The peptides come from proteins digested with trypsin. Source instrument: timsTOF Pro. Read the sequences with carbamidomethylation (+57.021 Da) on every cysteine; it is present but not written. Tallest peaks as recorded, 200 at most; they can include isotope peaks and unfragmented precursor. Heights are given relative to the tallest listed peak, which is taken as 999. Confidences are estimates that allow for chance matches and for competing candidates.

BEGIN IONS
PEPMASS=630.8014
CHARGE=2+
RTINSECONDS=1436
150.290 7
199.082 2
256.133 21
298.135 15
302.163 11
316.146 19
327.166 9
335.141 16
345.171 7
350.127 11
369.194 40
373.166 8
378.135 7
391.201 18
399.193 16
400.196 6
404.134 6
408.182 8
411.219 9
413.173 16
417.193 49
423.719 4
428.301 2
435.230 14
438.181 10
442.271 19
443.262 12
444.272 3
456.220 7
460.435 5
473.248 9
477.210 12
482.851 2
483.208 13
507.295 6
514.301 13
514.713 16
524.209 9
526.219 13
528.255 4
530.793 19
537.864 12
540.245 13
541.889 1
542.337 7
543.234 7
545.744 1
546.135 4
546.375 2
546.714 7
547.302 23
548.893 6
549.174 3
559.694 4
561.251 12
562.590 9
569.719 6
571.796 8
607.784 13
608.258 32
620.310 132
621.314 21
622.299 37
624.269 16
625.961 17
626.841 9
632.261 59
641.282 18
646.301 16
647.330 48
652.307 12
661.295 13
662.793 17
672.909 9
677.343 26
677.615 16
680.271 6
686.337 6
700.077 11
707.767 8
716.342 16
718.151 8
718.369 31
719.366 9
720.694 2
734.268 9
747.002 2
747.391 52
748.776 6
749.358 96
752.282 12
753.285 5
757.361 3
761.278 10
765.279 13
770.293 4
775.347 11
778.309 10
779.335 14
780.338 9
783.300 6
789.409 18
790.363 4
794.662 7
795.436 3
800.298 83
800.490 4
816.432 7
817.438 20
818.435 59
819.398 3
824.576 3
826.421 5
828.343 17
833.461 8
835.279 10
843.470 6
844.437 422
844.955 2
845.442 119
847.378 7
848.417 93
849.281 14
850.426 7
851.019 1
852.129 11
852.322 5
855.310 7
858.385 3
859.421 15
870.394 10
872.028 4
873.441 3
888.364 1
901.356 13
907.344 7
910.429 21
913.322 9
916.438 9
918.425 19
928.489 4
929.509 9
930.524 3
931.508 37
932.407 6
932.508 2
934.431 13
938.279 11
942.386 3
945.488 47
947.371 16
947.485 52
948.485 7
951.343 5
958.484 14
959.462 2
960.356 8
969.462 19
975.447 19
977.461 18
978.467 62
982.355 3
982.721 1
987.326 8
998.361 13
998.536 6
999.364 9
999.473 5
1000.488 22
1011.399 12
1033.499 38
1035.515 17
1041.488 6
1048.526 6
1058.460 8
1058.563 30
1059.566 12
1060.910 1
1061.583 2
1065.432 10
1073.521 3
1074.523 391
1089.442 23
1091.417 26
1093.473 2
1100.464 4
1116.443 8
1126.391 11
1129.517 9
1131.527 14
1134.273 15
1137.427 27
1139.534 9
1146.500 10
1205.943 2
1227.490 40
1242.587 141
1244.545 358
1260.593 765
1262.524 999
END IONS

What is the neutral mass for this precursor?
1259.588 Da [(m/z − 1.00728) × 2].

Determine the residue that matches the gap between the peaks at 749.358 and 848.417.
Taking the difference yields 99.059, in agreement with valine (V), residue mass 99.068.

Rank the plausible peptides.
WPEVEGQYPR (confident)

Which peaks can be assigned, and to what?
ion	m/z
b3+	413.173
y3+	435.230
y5+	620.310
y5+ isotope	621.314
precursor-NH3++	622.299
b5+	641.282
y6+	749.358
y7+	848.417
y8-H2O+	959.462
y8+	977.461
y9+	1074.523
precursor+	1260.593

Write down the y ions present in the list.
y3, y5, y6, y7, y8 and y9.

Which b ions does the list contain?
b3 and b5.

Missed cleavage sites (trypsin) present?
No missed sites.